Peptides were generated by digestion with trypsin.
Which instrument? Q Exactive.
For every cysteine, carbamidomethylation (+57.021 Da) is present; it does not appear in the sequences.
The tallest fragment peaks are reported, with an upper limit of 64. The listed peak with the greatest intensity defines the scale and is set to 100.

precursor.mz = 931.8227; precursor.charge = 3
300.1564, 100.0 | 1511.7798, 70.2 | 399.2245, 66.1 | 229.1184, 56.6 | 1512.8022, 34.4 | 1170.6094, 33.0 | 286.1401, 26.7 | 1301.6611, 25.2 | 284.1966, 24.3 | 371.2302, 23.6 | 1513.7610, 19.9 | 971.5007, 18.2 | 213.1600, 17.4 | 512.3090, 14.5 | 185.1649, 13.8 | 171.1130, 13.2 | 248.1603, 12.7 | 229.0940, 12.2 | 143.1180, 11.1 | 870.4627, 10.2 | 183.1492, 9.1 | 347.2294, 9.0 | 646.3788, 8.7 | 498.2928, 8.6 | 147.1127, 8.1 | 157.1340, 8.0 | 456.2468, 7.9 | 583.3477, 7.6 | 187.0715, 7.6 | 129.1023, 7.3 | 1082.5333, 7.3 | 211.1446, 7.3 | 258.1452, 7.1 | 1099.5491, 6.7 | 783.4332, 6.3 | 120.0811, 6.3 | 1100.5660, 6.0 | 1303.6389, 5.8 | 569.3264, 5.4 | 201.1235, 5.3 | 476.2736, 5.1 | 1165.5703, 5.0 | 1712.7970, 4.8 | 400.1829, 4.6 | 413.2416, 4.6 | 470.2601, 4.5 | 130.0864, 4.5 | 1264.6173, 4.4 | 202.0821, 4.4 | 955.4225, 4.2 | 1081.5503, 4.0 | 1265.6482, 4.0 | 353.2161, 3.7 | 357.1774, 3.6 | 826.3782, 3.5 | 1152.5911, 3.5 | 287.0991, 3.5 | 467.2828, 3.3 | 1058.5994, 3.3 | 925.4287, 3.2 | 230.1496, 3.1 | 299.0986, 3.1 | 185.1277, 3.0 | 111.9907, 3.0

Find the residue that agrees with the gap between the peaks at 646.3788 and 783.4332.
Observed 137.0544, residue mass 137.0589, matched to histidine (H).

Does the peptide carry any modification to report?
Negative.

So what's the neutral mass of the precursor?
Using (m/z − 1.00728) × 3, the mass is 2792.446 Da.

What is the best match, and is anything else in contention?
IDAVIVALGNDSNPLMAQTSHGLEVTK (confident)

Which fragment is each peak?
147.11,y1 +K
248.16,y2 +T
347.23,y3 +V
476.27,y4 +E
646.38,y6 +GL
783.43,y7 +H
870.46,y8 +S
1170.61,y11 +AQT
1301.66,y12 +M
1511.78,y14 +PL
229.12,b2 +ID
300.16,b3 +A
399.22,b4 +V
512.31,b5 +I
129.10,y1-H2O
130.09,y1-NH3
230.15,y2-H2O
1081.55,y10-H2O
1082.53,y10-NH3
1152.59,y11-H2O
1265.65,b13-NH3
201.12,a2
371.23,a4
143.12,internal-AV-CO
157.13,internal-AL-CO
171.11,internal-AV
183.15,internal-PL-CO
185.13,internal-AL
185.16,internal-VI-CO
187.07,internal-DA
202.08,internal-SN
211.14,internal-PL
213.16,internal-VI
284.20,internal-AVI
286.14,internal-DAV
287.10,internal-GND
400.18,internal-LGND

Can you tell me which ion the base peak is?
Assignment for m/z 300.1564: b3, i.e. the first 3 residues (IDA), charge 1+.

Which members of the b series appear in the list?
b2, b3, b4 and b5.

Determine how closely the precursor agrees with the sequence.
The theoretical m/z is 931.8199, which gives an error of +3.0 ppm.